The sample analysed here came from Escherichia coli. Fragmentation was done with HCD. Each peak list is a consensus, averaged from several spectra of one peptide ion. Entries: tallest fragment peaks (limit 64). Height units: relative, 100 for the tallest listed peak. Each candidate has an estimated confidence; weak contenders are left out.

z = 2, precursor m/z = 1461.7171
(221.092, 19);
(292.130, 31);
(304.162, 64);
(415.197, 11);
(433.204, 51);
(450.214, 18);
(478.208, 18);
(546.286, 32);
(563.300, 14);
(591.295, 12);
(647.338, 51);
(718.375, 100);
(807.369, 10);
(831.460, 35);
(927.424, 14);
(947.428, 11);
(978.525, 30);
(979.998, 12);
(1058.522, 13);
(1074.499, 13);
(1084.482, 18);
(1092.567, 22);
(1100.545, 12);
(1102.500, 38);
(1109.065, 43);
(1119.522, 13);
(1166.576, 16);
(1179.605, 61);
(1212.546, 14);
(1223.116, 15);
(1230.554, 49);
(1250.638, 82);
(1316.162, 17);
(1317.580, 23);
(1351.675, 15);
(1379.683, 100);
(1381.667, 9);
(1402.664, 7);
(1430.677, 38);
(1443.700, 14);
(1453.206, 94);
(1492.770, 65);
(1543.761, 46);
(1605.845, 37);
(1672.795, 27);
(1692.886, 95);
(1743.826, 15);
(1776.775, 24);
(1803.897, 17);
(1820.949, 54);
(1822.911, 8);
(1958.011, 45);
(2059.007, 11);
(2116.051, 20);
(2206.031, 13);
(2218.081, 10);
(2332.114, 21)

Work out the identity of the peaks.
  304.16 y2 +ER
  433.20 y3 +E
  546.29 y4 +I
  647.34 y5 +T
  718.38 y6 +A
  831.46 y7 +I
  978.53 y8 +F
  1092.57 y9 +N
  1179.61 y10 +S
  1250.64 y11 +A
  1379.68 y12 +E
  1492.77 y13 +I
  1605.85 y14 +L
  1692.89 y15 +S
  1820.95 y16 +Q
  1958.01 y17 +H
  2116.05 y19 +GT
  1109.07 y20++ +T
  1166.58 y21++ +D
  1223.12 y22++ +L
  1316.16 y23++ +W
  1351.68 y24++ +A
  221.09 b2 +GY
  292.13 b3 +A
  478.21 b4 +W
  591.30 b5 +L
  807.37 b7 +DT
  1102.50 b10 +GTH
  1230.55 b11 +Q
  1317.58 b12 +S
  1430.68 b13 +L
  1543.76 b14 +I
  1672.80 b15 +E
  1743.83 b16 +A
  415.20 y3-H2O
  1803.90 y16-NH3
  1100.55 y20-NH3++
  947.43 b9-H2O
  1084.48 b10-H2O
  1212.55 b11-H2O
  450.21 a4
  563.30 a5
  1074.50 a10
  1402.66 a13
  1453.21 precursor-NH3++

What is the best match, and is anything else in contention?
GYAWLDTGTHQSLIEASNFIATIEER
Conf.: 0.99